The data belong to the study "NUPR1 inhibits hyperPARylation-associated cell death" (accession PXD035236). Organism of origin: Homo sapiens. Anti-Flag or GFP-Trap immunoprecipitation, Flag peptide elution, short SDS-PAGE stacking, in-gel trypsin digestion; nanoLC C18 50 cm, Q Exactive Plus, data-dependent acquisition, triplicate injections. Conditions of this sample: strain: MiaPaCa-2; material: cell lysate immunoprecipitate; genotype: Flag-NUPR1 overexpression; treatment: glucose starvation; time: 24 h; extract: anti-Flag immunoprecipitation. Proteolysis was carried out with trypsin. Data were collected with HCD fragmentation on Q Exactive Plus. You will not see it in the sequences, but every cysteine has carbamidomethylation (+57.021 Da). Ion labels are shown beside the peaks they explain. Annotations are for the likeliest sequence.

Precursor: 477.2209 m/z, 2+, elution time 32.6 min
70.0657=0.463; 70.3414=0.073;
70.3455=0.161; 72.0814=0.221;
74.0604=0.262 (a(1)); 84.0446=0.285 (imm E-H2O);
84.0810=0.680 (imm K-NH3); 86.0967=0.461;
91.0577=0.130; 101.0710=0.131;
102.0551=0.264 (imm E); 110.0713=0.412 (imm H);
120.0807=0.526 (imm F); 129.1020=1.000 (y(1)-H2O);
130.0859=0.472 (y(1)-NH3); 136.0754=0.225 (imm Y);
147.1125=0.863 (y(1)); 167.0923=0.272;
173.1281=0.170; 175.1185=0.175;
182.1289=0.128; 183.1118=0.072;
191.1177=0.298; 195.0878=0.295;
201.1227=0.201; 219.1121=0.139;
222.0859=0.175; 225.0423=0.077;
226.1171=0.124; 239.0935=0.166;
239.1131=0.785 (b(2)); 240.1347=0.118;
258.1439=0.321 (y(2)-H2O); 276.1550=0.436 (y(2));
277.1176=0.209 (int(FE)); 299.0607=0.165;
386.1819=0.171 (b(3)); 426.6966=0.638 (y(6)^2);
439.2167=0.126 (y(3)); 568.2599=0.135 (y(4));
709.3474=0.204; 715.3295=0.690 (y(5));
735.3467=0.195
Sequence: THFEYEK
Match confidence: 99%
PTMs: none | Chemical formula: C44H60N10O14 | Calculated monoisotopic mass: 952.4290 Da | Mass error: -1.9 ppm | Backbone bonds with an ion: 6 of 6 | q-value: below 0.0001 | Source protein: Tight junction protein 1 (TJP1, Q07157) | Location: 523-529 | Species: Homo sapiens | Residues the ladder does not order: none